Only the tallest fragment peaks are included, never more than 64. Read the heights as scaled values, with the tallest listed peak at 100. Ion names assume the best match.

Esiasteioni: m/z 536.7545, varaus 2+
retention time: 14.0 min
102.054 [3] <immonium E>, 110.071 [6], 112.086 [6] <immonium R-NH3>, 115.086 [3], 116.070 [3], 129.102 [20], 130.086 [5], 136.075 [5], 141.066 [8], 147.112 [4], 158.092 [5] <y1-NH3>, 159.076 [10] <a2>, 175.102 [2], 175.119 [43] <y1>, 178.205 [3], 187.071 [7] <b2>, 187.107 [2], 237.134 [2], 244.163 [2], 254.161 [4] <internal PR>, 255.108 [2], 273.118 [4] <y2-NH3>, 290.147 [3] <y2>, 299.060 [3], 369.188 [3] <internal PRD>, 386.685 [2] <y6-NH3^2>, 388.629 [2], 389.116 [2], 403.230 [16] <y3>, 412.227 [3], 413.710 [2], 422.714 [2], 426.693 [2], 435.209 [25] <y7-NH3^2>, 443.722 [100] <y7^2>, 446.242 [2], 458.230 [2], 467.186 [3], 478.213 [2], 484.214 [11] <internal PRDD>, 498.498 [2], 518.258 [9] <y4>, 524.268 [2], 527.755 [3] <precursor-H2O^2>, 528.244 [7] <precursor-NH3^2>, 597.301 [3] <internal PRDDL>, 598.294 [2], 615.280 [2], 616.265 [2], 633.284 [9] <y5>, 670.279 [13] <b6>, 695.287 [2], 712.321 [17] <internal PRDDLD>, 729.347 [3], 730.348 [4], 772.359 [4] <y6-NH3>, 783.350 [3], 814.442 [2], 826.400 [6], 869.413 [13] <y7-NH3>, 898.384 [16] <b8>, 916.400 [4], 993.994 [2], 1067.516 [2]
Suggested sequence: GEPRDDLDR (prob. 99%)
Modified residues: none
Elemental formula: C42H69N15O18
Monoisotopic mass: 1071.4945 Da
Error: -0.0 ppm
Backbone bonds with an ion: 6 of 8

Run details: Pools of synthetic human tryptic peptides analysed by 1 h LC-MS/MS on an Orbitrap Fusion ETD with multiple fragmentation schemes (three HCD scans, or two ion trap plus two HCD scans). Sample details: run type: standard. Fragmentation type: HCD. Material: synthetic peptides.